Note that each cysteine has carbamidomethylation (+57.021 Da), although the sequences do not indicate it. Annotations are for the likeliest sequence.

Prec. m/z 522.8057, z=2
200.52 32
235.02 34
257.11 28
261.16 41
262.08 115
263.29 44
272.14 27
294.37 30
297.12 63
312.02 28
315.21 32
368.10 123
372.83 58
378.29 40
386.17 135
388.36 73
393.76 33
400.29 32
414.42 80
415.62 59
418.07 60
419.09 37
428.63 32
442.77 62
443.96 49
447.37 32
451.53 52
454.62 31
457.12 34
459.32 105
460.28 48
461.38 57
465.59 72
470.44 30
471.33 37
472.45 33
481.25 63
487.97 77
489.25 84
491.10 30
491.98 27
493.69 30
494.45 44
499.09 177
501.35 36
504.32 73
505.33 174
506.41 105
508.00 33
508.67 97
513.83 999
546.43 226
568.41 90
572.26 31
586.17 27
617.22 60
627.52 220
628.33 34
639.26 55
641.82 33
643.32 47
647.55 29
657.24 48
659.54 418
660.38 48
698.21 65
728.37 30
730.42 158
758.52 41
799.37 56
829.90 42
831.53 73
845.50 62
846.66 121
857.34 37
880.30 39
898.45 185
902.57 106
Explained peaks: 388.36 is y4, 459.32 is y5 +A, 546.43 is y6 +S, 659.54 is y7 +I, 730.42 is y8 +A, 831.53 is y9 +T, 902.57 is y10 +A, 315.21 is b4, 386.17 is b5 +A, 499.09 is b6 +I, 728.37 is b9 +SAA, 799.37 is b10 +A, 898.45 is b11 +V, 297.12 is b4-H2O, 368.10 is b5-H2O, 481.25 is b6-H2O, 568.41 is b7-H2O, 513.83 is parent-H2O++, 660.38 is y7 13C
Best hit: AAATAISAAAVK (confident)
Modifications: none | Monoisotopic mass: 1043.5975 Da | Precursor error: -0.6 ppm | Bond coverage: 10 of 11 | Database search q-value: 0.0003 | Residues whose order the peaks leave open: none

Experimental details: Sample organism: Oryza sativa. Sample details: material: undifferentiated cultured cells; extract: tryptic digest. Protease for the digest: trypsin. The data come from LTQ Orbitrap. Low-resolution MS/MS; allow 0.5 m/z on fragment masses.